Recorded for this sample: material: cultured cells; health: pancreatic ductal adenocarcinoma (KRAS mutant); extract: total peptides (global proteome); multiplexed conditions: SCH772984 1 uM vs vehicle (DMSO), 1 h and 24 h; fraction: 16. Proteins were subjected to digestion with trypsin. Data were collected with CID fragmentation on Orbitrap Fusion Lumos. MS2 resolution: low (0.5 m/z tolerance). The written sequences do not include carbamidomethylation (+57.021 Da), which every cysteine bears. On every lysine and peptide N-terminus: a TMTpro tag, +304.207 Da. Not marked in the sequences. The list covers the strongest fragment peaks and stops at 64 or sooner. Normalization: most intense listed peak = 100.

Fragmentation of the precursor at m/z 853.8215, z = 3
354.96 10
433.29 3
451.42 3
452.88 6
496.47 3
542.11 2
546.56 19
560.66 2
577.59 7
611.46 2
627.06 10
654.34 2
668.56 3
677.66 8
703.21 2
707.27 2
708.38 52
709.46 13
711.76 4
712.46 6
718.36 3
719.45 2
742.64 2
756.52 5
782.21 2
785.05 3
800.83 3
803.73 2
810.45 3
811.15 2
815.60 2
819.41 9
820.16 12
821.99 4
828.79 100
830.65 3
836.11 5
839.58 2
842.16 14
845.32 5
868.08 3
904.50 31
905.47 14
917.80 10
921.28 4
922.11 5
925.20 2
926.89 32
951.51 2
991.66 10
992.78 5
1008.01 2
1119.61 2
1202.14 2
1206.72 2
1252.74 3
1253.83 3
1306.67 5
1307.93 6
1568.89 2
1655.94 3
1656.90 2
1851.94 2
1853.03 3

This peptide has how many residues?
Peptide length = 19 residues.

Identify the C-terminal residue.
Lysine, K.

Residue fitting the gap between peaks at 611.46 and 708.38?
It works out to 96.92, which fits proline (P) (residue mass 97.05).

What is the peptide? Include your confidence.
QIPITGPAAVTSQSPVPCK (confidence 99%)

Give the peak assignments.
354.96 y3^2; 433.29 b1; 451.42 y1; 452.88 y5^2; 496.47 y6^2; 546.56 b2; 560.66 y7^2; 577.59 b9^2; 611.46 y2; 627.06 b10^2; 668.56 b11-H2O^2; 677.66 b11^2; 708.38 y3; 709.46 y3 iso1; 756.52 b4; 785.05 b13^2; 819.41 b14-H2O^2; 828.79 b14^2; 839.58 b5-H2O; 868.08 b15-H2O^2; 904.50 y5; 905.47 y5 iso1; 917.80 b16-H2O^2; 926.89 b16^2; 991.66 y6; 992.78 y6 iso1; 1119.61 y7; 1206.72 y8; 1252.74 b10; 1253.83 b10 iso1; 1307.93 y9; 1568.89 b13; 1655.94 b14; 1656.90 b14 iso1; 1851.94 b16; 1853.03 b16 iso1

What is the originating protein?
Regulator of MON1-CCZ1 complex (RMC1, Q96DM3), residues 316 to 334.